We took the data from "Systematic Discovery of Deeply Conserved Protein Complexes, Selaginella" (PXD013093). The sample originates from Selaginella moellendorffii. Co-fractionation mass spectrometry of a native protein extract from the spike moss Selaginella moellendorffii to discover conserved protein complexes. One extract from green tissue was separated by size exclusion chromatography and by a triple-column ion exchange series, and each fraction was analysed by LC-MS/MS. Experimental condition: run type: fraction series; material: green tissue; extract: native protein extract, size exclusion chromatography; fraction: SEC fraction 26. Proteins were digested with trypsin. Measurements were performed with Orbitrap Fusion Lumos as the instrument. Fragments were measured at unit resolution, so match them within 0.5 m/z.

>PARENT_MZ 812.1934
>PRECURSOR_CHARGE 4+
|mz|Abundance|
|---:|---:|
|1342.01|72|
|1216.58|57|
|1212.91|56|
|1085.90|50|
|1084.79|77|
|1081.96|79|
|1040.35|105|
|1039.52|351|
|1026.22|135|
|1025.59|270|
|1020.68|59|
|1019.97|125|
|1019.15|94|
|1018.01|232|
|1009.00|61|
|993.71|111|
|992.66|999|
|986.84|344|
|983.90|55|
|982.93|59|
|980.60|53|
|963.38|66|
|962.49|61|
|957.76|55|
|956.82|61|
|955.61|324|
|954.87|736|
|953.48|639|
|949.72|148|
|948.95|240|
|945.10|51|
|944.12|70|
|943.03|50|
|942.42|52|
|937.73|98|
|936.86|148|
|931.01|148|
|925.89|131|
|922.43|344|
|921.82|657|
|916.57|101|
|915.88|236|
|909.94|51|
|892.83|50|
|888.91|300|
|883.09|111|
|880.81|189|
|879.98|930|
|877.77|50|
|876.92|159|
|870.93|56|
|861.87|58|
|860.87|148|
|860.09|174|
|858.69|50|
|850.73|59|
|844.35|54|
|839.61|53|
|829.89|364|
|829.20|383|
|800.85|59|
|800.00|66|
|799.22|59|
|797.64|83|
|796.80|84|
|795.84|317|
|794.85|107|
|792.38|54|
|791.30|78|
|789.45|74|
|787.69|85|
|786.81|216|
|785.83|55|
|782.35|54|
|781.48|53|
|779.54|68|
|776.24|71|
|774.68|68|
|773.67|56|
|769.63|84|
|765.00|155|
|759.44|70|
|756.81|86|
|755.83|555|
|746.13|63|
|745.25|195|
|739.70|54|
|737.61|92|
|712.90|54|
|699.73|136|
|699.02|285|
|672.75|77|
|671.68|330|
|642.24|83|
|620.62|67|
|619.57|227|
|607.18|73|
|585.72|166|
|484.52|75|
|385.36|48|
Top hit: TAVLVVDKEEQEFTFLNLPEKPVPSFLR (near certain)
Molecular formula: C151H237N35O44
Theoretical neutral mass: 3244.7384 Da
Error: +1.9 ppm
Bonds covered: 12 of 27
Measured neutral mass: 3244.744 Da
Order not shown by the fragments: T1-A2, V6-E9, E10-Q11, F15-L16, N17-L18, P19-V23, P24-R28
Fragment annotation: {"b4": 385.36, "y5": 619.57, "y5 isotope": 620.62, "b12^2+": 671.68, "y12^2+": 699.02, "b13^2+": 745.25, "b14^2+": 795.84, "y14^2+": 829.20, "b15-H2O^2+": 860.09, "y15^2+": 879.98, "b16-H2O^2+": 916.57, "y23^3+": 921.82, "b16^2+": 925.89, "y16^2+": 953.48, "y24^3+": 954.87, "b9": 955.61, "y25^3+": 992.66, "y17^2+": 1018.01, "y26^3+": 1025.59, "b18^2+": 1039.52}